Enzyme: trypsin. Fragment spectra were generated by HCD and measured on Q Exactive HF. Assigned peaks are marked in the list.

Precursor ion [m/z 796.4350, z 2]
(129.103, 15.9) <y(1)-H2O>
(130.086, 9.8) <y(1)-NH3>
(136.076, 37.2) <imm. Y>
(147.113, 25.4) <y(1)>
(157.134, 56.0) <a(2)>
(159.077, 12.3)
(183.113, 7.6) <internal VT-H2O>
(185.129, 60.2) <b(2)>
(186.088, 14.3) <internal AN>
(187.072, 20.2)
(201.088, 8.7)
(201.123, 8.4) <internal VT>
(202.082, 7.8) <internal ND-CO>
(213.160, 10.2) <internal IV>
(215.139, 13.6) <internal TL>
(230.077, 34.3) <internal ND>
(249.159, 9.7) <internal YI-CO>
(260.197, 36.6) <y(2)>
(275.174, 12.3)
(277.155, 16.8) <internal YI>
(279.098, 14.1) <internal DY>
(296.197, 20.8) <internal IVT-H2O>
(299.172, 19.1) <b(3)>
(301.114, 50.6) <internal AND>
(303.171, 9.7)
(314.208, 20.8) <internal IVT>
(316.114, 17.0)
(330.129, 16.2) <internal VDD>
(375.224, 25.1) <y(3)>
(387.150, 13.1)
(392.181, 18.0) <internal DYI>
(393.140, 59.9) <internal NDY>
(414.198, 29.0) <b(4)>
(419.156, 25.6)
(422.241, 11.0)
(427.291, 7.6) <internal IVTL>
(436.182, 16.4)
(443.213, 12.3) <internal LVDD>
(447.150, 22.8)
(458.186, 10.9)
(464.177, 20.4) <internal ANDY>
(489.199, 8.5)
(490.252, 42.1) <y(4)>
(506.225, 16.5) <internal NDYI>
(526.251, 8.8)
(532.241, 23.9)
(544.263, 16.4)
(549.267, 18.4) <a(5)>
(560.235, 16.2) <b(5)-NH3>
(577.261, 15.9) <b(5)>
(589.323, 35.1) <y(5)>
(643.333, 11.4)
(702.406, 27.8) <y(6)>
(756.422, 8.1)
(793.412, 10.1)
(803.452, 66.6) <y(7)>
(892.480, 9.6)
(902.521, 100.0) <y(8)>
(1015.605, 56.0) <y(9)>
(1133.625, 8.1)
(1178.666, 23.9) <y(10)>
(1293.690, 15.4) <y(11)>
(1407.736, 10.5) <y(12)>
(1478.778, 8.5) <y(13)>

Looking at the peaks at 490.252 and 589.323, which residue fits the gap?
The difference is 99.071, which corresponds to valine (V), residue mass 99.068.

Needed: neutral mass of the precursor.
Neutral mass = 2 × (m/z − 1.00728) = 1590.855 Da.

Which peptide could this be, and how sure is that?
IANDYIVTLVDDLK 99%

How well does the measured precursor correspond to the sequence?
We calculate m/z 796.4325, so the error is +3.1 ppm.

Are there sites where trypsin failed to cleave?
No, none.